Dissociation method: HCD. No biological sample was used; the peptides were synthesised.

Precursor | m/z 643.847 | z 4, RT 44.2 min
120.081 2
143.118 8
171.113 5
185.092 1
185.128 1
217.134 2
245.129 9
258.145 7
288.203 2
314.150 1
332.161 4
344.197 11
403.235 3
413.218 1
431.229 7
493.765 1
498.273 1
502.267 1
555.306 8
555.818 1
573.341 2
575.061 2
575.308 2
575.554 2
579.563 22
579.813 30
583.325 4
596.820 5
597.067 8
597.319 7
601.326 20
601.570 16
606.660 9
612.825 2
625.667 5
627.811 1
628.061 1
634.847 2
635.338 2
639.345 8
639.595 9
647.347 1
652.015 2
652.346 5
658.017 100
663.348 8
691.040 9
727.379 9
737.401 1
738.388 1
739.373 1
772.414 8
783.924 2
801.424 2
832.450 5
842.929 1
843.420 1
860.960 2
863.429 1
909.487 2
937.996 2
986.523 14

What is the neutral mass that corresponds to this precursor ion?
That works out to 2571.359 Da: (m/z − 1.00728) × 4.

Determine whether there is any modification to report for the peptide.
No, there is none to report.

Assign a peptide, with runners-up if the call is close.
GLSPFVPGPGPLQTDLHAQRSEIR
Confidence in the match: near certain
Competing matches: none close

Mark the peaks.
F immonium at 120.081; a2 at 143.118; b2 at 171.113; int(SP) at 185.092; int(PF-CO) at 217.134; int(PF) at 245.129; b3 at 258.145; y2 at 288.203; int(SPF-H2O) at 314.150; int(SPF) at 332.161; int(PFV) at 344.197; int(SPFV) at 431.229; int(PFVPG) at 498.273; b5 at 502.267; y21 4+ at 579.563; y21 4+ 13C at 579.813; b6-H2O at 583.325; y16 3+ at 606.660; y10 2+ at 612.825; y17 3+ at 625.667; parent-H2O 4+ at 639.345; parent-NH3 4+ at 639.595; y18 3+ at 658.017; y11 2+ at 663.348; y19 3+ at 691.040; y12 2+ at 727.379; b8-H2O at 737.401; y21 3+ at 772.414; y13 2+ at 783.924; y22 3+ at 801.424; y14 2+ at 832.450; y15 2+ at 860.960; b10 at 909.487; y17 2+ at 937.996; y18 2+ at 986.523